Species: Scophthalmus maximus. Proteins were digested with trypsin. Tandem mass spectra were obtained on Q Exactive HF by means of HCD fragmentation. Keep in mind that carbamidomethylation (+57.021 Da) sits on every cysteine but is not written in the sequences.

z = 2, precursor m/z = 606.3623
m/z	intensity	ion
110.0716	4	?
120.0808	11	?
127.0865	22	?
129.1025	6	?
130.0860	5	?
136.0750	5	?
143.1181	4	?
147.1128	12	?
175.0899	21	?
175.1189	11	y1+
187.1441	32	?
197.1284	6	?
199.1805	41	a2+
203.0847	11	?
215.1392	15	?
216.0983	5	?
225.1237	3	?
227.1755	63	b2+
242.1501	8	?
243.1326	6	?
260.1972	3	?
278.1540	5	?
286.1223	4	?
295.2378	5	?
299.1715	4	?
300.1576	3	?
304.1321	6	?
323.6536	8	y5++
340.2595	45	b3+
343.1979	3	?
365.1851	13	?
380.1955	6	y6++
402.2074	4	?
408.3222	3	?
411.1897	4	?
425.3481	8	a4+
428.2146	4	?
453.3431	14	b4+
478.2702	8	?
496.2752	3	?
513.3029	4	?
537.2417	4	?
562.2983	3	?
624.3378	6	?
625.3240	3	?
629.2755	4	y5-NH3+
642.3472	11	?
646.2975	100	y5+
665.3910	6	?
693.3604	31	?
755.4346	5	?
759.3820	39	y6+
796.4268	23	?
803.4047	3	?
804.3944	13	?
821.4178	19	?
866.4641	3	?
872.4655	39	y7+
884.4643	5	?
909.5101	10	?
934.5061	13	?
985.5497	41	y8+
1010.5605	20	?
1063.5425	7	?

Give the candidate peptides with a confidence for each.
LLLLLPCVDR (near certain)
Looks chimeric with: AMTLMEYLIK [z=2] - y1+ 147.1128, b2+ 203.0847, y2+ 260.1972, b3+ 304.1321, y5+ 665.3910, y6+ 796.4268, y7+ 909.5101, y8+ 1010.5605